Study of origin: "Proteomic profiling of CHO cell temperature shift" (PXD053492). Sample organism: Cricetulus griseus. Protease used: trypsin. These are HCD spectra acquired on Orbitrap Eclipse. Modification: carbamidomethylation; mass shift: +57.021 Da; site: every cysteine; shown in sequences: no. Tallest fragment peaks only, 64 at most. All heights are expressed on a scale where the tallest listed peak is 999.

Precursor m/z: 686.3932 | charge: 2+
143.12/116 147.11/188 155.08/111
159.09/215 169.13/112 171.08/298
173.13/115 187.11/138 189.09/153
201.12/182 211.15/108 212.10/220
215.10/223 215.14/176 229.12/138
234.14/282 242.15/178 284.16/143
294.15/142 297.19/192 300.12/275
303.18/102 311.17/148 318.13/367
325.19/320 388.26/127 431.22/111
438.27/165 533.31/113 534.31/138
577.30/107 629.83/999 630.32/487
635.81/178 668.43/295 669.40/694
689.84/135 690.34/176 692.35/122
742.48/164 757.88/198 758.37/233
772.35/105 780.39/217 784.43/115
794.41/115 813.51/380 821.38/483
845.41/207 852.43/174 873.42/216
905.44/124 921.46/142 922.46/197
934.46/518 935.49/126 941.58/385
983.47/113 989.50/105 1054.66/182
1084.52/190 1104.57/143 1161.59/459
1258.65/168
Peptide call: STELQALQILQK
P(correct): 99%
Bond coverage: 7 of 11
Neutral mass: 1370.772 Da
Cleavage: one end was not made by the enzyme
Stretches of unproven order: S1-T2, L7-I9, L10-Q11
Fragment ions: y(1) = 147.11; b(2)-18 = 171.08; b(2) = 189.09; b(3)-18 = 300.12; b(3) = 318.13; y(3) = 388.26; b(4) = 431.22; b(6) = 630.32; y(6) = 742.48; y(7) = 813.51; y(8) = 941.58; y(9) = 1054.66